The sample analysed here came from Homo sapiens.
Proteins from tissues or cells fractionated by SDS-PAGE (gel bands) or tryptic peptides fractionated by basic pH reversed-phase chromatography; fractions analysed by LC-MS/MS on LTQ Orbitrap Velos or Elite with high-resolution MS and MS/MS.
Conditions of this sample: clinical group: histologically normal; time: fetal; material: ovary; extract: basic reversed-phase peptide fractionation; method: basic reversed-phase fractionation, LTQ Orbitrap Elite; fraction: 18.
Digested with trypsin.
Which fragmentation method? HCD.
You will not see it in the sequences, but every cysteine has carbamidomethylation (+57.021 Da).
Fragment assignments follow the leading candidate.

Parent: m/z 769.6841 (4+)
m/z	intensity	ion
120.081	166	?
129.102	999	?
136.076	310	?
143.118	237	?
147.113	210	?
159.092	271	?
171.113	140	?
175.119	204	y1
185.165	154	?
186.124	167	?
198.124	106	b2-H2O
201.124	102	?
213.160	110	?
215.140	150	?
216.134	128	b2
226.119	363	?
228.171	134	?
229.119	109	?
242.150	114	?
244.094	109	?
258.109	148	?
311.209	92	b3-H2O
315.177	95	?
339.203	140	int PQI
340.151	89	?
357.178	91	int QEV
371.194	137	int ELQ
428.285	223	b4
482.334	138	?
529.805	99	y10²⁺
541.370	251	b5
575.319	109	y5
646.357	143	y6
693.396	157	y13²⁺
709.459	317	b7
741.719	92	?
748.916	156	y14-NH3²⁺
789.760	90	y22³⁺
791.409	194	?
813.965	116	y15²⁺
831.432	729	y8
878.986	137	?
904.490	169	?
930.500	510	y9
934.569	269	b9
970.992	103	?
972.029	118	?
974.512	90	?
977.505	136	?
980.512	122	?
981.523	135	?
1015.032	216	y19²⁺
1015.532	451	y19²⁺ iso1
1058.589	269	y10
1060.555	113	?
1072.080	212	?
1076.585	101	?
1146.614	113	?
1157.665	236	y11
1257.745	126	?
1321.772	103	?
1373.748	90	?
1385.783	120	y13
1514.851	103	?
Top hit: SKLVLPAPQISDAELQEVVKVGQASEIAR
Confidence: high
Lower-ranked matches: -
Formula: C135H231N37O44
Monoisotopic mass: 3074.6976 Da
Explained intensity: 45%
Measured neutral mass: 3074.707 Da
Stretches of unproven order: S1-K2, L3-V4, P6-A7, P8-Q9, S11-E14, L15-Q16, E17-V18, G22-Q23, S25-A28